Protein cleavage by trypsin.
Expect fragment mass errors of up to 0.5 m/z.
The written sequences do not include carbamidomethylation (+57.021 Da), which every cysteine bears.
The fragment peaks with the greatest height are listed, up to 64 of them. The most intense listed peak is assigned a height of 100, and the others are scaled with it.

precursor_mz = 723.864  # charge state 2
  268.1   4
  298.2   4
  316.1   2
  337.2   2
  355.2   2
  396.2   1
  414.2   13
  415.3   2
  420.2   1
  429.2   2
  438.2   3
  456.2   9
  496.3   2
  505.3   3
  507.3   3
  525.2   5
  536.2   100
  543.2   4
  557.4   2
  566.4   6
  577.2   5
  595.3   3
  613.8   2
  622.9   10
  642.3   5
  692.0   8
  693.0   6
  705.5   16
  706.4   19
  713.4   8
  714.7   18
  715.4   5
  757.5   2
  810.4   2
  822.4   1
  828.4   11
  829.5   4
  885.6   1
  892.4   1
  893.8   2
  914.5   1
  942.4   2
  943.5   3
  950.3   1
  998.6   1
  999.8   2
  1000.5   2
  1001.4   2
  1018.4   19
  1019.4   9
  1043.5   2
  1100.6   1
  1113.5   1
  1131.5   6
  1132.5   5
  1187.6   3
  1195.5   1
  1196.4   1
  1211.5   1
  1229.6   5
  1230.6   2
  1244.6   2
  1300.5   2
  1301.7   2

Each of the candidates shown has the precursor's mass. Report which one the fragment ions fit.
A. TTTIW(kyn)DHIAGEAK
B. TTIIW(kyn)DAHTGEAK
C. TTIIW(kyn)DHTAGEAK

B - TTIIW(kyn)DAHTGEAK. Totals of matched b and y ions: 7 for A, 17 for B and 14 for C.

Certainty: fairly confident, 90%
Interpreted peaks: b3-H2O at 298.2; b4 at 429.2; y5 at 505.3; y10^2 at 566.4; y11^2 at 622.9; y6 at 642.3; a6 at 706.4; y7 at 713.4; prec-H2O^2 at 714.7; y8 at 828.4; y8+i at 829.5; b8 at 942.4; y9-NH3 at 1001.4; y9 at 1018.4; y9+i at 1019.4; y10 at 1131.5; y10+i at 1132.5; b11 at 1229.6; b11+i at 1230.6